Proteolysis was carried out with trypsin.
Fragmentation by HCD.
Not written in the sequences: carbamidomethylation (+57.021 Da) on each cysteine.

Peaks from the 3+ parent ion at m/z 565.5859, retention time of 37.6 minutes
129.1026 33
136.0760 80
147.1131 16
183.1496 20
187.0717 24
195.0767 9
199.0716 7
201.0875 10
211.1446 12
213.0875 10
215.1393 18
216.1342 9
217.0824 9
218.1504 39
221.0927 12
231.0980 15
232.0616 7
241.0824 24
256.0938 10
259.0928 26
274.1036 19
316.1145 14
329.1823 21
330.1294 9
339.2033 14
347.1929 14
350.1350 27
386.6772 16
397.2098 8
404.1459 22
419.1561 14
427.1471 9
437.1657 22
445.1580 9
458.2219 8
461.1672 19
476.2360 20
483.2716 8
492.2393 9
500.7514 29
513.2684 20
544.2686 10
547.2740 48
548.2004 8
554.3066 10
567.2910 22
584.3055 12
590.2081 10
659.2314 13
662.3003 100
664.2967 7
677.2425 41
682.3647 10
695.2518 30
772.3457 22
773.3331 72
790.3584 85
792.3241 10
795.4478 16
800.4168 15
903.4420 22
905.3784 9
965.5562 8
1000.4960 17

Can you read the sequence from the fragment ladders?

The precursor at m/z 565.5859 with charge 3+ has a neutral mass of 1693.736 Da.

y series (read from the C-terminus; start 19.018, water plus a proton):
y1 147.1131: +128.0953 = K
y2 218.1504: +71.0373 = A
y3 347.1929: +129.0425 = E
y4 476.2360: +129.0431 = E
y5 547.2740: +71.0380 = A
y6 662.3003: +115.0263 = D
y7 790.3584: +128.0581 = Q
y8 903.4420: +113.0836 = L/I
y9 1000.4960: +97.0540 = P
What remains between the final y ion and the whole peptide (MH+)? 694.25 = an unassigned stretch

Here is the b series, read from the N-terminus and starting from a proton (1.007):
b2 259.0928: +258.0855 = perhaps E + E
b 695.2518: +436.1590 = an unassigned stretch

These singly charged ions give only part of the sequence: [gap 258.0855][gap 436.1590]PLQDAEEAK. L = Leu or Ile.

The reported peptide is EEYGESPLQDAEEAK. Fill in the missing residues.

- EE: calculated 258.085, observed 258.0855
- YGES: calculated 436.159, observed 436.1590
The whole peptide comes to 1693.732 Da, against 1693.736 measured.

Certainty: near certain
Explained peaks: {"129.1026": "y1-H2O", "136.0760": "Imm-Y", "147.1131": "y1", "183.1496": "int(PL-CO)", "187.0717": "int(GE)", "199.0716": "int(ES-H2O)", "201.0875": "int(AE)", "211.1446": "int(PL)", "217.0824": "int(ES)", "218.1504": "y2", "221.0927": "int(YG)", "231.0980": "a2", "241.0824": "b2-H2O", "256.0938": "int(GES-H2O)", "259.0928": "b2", "274.1036": "int(GES)", "316.1145": "int(DAE)", "329.1823": "y3-H2O", "330.1294": "int(AEE)", "339.2033": "int(PLQ)", "347.1929": "y3", "350.1350": "int(EYG)", "386.6772": "y7-H2O^2+", "404.1459": "b3-H2O", "437.1657": "int(YGES)", "445.1580": "int(DAEE)", "458.2219": "y4-H2O", "461.1672": "b4-H2O", "476.2360": "y4", "492.2393": "y9-NH3^2+", "500.7514": "y9^2+", "544.2686": "y10^2+", "547.2740": "y5", "590.2081": "b5-H2O", "662.3003": "y6", "677.2425": "b6-H2O", "695.2518": "b6", "772.3457": "y7-H2O", "773.3331": "y7-NH3", "790.3584": "y7", "903.4420": "y8", "1000.4960": "y9"}